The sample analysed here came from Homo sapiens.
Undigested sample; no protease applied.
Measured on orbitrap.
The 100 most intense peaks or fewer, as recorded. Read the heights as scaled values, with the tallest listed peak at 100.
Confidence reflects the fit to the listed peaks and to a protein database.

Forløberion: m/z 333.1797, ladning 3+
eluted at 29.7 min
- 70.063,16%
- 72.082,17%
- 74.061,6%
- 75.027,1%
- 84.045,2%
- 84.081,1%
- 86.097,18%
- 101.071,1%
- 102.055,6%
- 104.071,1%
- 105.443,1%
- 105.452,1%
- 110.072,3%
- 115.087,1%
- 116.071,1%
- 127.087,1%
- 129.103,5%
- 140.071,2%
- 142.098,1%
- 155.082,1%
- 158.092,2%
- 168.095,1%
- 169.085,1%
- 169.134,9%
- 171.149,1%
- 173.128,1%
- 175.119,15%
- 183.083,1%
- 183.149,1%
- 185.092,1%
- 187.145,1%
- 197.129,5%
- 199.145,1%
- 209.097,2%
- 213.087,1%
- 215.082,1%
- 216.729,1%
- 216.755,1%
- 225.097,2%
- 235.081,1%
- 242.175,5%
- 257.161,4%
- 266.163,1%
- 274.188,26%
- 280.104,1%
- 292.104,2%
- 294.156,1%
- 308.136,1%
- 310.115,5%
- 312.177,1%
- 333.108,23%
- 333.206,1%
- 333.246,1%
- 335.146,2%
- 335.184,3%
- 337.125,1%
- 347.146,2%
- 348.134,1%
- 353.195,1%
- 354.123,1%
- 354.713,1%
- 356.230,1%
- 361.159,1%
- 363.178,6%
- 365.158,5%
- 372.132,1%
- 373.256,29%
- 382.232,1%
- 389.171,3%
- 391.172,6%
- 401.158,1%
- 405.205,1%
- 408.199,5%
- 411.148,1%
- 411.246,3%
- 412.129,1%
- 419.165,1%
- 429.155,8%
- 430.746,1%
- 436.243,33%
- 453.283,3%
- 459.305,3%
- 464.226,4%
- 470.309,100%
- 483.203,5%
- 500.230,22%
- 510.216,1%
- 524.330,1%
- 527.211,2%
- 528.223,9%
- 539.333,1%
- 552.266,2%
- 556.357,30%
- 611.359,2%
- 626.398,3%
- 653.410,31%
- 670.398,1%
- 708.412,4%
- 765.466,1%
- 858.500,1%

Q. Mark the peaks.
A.
* 175.119 = y1
* 274.188 = y2
* 373.256 = y3
* 470.309 = y4
* 626.398 = y6
* 382.232 = y7++
* 372.132 = b3
* 429.155 = b4
* 215.082 = b4++
* 528.223 = b5
* 158.092 = y1-NH3
* 257.161 = y2-NH3
* 356.230 = y3-NH3
* 453.283 = y4-NH3
* 308.136 = b3-CH4SO
* 354.123 = b3-H2O
* 365.158 = b4-CH4SO
* 411.148 = b4-H2O
* 464.226 = b5-CH4SO
* 510.216 = b5-H2O
* 401.158 = a4
* 500.230 = a5
* 169.134 = internal VP-CO
* 171.149 = internal VV-CO
* 197.129 = internal VP
* 199.145 = internal VV
* 225.097 = internal SH
* 294.156 = internal HGV
* 72.082 = Imm-V
* 110.072 = Imm-H

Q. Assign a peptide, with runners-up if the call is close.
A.
1) M[Oxidation]SHGVPVVR (99%)

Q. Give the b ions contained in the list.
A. b3, b4 and b5.

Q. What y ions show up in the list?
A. y1, y2, y3, y4, y6 and y7.